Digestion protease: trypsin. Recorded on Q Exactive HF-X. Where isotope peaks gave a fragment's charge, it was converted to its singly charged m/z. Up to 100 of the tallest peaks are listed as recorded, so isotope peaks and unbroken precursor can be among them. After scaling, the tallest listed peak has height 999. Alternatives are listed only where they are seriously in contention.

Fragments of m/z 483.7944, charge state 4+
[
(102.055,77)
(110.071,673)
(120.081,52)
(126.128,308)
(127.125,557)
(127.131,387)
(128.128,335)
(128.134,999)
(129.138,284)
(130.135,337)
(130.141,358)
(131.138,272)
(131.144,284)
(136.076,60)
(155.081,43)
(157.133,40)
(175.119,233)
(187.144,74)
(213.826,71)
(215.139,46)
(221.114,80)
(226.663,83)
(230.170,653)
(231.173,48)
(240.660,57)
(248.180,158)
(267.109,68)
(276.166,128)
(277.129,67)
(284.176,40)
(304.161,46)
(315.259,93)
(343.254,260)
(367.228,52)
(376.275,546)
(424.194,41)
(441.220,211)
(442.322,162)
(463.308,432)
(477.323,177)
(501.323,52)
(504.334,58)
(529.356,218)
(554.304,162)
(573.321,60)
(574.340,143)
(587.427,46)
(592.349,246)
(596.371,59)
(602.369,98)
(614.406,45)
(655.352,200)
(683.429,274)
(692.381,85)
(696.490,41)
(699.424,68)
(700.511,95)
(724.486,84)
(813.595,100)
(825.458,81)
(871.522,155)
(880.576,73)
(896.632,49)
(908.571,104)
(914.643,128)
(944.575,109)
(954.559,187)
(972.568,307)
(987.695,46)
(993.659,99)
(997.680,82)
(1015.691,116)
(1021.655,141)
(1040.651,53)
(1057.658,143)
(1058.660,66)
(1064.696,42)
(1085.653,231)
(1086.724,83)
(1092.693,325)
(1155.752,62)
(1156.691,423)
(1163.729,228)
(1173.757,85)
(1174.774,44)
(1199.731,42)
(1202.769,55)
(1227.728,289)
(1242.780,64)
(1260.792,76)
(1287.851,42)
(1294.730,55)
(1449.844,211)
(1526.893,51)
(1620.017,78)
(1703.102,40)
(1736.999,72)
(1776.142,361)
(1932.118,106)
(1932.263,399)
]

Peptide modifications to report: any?
Yes, list a TMT 6/10/11-plex tag on the N-terminus, a TMT 6/10/11-plex tag on K2, oxidation on M3 and a TMT 6/10/11-plex tag on K11.

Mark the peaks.
- y1 +K(tmt), 376.275
- y2 +S, 463.308
- y3 +E, 592.349
- b1 +(tmt)-H, 367.228
- b2 +K(tmt), 724.486
- b3 +M(ox), 871.522
- b4 +T, 972.568
- b5 +I, 1085.653
- b6 +A, 1156.691
- b7 +A, 1227.728
- y3-H2O, 574.340
- b4-CH4SO, 908.571
- b4-H2O, 954.559
- b5-CH4SO, 1021.655
- b6-CH4SO, 1092.693
- b7-CH4SO, 1163.729
- a2, 696.490
- a4, 944.575
- a5, 1057.658
- a7, 1199.731
- imm. E, 102.055
- imm. H, 110.071
- intact tag, 230.170
- reporter, 126.128
- reporter, 127.125
- reporter, 127.131
- reporter, 128.128
- reporter, 128.134
- reporter, 129.138
- reporter, 130.135
- reporter, 130.141
- reporter, 131.138
- reporter, 131.144
- intact tag iso1, 231.173
- a5 iso1, 1058.660

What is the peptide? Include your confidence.
(tmt)-HK(tmt)M(ox)TIAALESK(tmt) (0.99)

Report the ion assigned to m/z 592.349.
m/z 592.349 is identified as y3, representing the last 3 residues (ESK), charge 1+.

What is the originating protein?
Myosin-14 (MYH14, Q7Z406), residues 1829 to 1839.

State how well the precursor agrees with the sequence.
The calculated value is m/z 483.7943, and the resulting error is +0.1 ppm.